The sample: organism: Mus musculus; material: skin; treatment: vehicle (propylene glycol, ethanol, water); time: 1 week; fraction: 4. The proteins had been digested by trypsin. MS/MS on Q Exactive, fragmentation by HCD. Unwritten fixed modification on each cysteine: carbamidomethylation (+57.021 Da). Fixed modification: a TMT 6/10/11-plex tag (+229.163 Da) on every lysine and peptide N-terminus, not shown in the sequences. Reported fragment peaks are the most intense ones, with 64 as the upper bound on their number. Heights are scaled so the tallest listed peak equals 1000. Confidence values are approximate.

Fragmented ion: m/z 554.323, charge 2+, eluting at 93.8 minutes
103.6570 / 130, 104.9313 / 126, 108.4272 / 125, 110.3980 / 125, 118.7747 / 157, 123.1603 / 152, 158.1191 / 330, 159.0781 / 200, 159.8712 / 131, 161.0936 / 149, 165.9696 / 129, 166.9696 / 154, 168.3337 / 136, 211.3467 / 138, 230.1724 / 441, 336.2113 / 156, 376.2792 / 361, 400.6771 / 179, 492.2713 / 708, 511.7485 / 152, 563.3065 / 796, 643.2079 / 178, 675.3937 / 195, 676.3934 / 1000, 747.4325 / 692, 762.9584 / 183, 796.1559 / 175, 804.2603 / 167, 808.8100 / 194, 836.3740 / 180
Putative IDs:
* FN[+0.9840]AIALSAA (confidence 98%)
Bonds covered: 5 of 8 | Order not fixed by the main ion series: F1-N2, L6-S7
Peaks accounted for:
m/z 159.0781: int SA
m/z 161.0936: y2
m/z 230.1724: tag ion
m/z 492.2713: b2
m/z 563.3065: b3
m/z 676.3934: b4
m/z 747.4325: b5